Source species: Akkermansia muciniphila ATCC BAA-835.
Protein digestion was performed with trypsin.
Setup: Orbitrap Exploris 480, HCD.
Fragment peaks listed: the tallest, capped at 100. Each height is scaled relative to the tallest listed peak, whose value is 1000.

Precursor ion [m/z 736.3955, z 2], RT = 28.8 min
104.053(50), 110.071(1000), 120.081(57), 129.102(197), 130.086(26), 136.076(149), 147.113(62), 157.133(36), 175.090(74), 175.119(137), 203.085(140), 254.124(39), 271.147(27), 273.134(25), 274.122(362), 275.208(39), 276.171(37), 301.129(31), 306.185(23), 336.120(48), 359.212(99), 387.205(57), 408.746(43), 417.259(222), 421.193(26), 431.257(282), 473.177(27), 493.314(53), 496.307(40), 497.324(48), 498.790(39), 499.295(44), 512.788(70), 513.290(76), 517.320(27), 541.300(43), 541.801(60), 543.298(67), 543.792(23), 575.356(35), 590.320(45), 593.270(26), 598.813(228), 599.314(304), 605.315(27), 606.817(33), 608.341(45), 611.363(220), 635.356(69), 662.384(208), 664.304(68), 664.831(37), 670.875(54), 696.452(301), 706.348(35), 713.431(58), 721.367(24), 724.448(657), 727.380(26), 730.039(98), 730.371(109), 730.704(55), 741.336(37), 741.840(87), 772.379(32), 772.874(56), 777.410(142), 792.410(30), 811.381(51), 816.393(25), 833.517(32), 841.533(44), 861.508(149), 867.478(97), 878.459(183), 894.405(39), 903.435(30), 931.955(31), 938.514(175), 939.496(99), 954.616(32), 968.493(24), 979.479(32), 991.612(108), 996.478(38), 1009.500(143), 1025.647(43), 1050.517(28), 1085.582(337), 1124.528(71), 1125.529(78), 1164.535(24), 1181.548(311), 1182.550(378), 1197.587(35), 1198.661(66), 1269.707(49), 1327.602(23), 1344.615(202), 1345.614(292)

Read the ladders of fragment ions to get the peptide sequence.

The neutral mass calculated from the precursor m/z 736.3955 and charge 2+ is 1470.776 Da.

Start at 19.018 (water plus a proton) and follow the y series from the C-terminus:
y1 147.113: +128.095 = K
y2 275.208: +128.095 = K
y4 493.314: +218.106 = a gap that could be A + F
y5 608.341: +115.027 = D
y7 867.478: +259.137 = a gap that could be K + M
y8 938.514: +71.036 = A
y9 1085.582: +147.068 = F
y10 1198.661: +113.079 = L/I
y11 1269.707: +71.046 = A
Taking the last y ion from MH+ leaves 202.08 = a gap that could be A + M, or C + V, or D + S, or T + T

With a proton (1.007) as the starting point, the b ladder from the N-terminus reads:
b2 203.085: +202.078 = a gap that could be A + M, or C + V, or D + S, or T + T
b3 274.122: +71.037 = A
b4 387.205: +113.083 = L/I
b6 605.315: +218.110 = a gap that could be A + F
b? 979.479: +374.164 = an open gap
b? 1050.517: +71.038 = A
b? 1197.587: +147.070 = F
Last b ion to whole peptide (MH+, less water): 256.19 = possibly K + K

Reading, N- to C-terminus: {202.078}ALFA{259.137}DAFKK (unresolved stretches are given as masses). Mass does not tell L from I, so L stands for either.

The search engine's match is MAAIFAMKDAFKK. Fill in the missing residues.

202.078 = MA (calculated 202.078)
259.137 = MK (calculated 259.135)
Whole peptide: calculated 1470.773 Da, measured 1470.776.

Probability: 99%
Peak identities:
274.12	b3
1085.58	y9
129.10	y1-H2O
938.51	y8
203.09	b2
359.21	a4
867.48	y7
175.09	a2
635.36	y11(2+)
543.30	y9(2+)
1198.66	y10
147.11	y1
120.08	imm. F
387.21	b4
670.88	y12(2+)
493.31	y4
104.05	imm. M
1269.71	y11
608.34	y5
275.21	y2
1197.59	b11
979.48	b9
1050.52	b10
605.32	b6
727.38	p-H2O(2+)
130.09	y1-NH3
Looks chimeric with: NRLINLHYGDMTDSSSLIR, 3+, precursor 735.71. Ions: y1 175.12, y5 575.36, b5 611.36, y6 662.38, b6 724.45, y7 777.41, b7 861.51, y8 878.46, y9 1009.50, y10 1124.53, y11 1181.55, y12 1344.62